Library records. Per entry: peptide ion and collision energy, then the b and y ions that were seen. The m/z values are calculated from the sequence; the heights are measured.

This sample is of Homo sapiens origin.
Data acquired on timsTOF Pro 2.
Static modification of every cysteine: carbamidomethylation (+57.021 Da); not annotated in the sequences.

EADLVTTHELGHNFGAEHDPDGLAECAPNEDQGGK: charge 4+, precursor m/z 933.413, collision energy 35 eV
389.214	80	y4
422.693	59	y8²⁺
429.198	62	b4
458.212	87	y9²⁺
504.241	46	y5
709.339	40	b13²⁺
747.327	100	y7
811.384	38	b15²⁺
829.360	49	y16²⁺
844.380	55	y8
867.421	39	b8
915.417	53	y9
1075.447	42	y10
1085.993	43	b20²⁺
1204.490	48	y11
1214.509	40	y23²⁺
1275.527	29	y12

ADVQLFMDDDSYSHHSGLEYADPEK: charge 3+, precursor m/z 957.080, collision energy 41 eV
286.140	49	b3
373.208	100	y3
414.198	49	b4
527.282	45	b5
674.351	60	b6
691.820	71	y12²⁺
735.336	71	y13²⁺
805.391	24	b7
917.898	40	y16²⁺
975.411	50	y17²⁺
1021.484	25	y9
1032.925	19	y18²⁺
1098.445	47	y19²⁺
1108.516	43	y10
1171.979	36	y20²⁺
1228.521	34	y21²⁺
1292.550	51	y22²⁺

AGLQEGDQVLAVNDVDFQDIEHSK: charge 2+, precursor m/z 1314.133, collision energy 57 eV
671.299	54	b7
728.357	43	y6
1011.511	100	b10
1181.616	31	b12
1217.580	61	y10

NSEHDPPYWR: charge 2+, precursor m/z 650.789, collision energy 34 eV
468.184	28	b4
583.211	41	b5
621.314	29	y4
718.367	100	y5
833.394	40	y6

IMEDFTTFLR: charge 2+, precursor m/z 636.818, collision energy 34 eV
374.174	77	b3
489.201	7	b4
637.367	99	y5
784.435	42	y6
899.462	100	y7
1028.505	50	y8
1159.545	81	y9

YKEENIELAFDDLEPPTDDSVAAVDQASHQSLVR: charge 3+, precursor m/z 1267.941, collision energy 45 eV
826.453	28	y7
1019.504	9	b8
1047.016	100	y20²⁺
1090.542	48	b9
1111.538	52	y21²⁺
1140.576	71	y10
1331.624	81	b24²⁺

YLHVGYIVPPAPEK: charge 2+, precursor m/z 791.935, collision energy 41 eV
276.155	15	y2
373.208	22	y3
414.214	100	b3
444.245	20	y4
513.282	18	b4
541.298	15	y5
570.303	14	b5
638.351	32	y6
733.367	16	b6
737.419	14	y7
846.451	14	b7
850.503	10	y8
945.519	21	b8
1013.567	12	y9
1070.588	11	y10
1169.656	17	y11
1210.662	8	b11
1307.715	8	b12

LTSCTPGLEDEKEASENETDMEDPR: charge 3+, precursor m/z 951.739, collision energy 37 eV
272.172	100	y2
563.249	47	b5
717.324	24	b7
762.309	43	y6
863.356	67	y7
947.884	69	y16²⁺
959.450	86	b9
992.399	40	y8
1097.458	36	y19²⁺
1145.984	70	y20²⁺
1203.520	36	b11
1276.524	58	y22²⁺
1291.523	95	b23²⁺
1320.040	54	y23²⁺
1322.516	94	y11

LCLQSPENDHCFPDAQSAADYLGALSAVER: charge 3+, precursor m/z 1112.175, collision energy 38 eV
274.122	74	b2
387.206	77	b3
474.267	26	y4
515.265	71	b4
561.299	92	y5
674.383	67	y6
751.314	15	b12²⁺
802.442	100	y8
892.872	51	b15²⁺
956.901	61	b16²⁺
1035.936	65	b18²⁺
1078.589	9	y10
1367.114	79	y25²⁺

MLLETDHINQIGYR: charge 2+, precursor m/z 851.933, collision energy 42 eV
245.132	59	b2
358.216	50	b3
395.204	59	y3
508.288	59	y4
636.346	59	y5
703.333	92	b6
750.389	66	y6
840.392	64	b7
863.473	65	y7
953.476	57	b8
1000.532	25	y8
1115.559	31	y9
1216.607	100	y10
1345.650	44	y11
1458.734	36	y12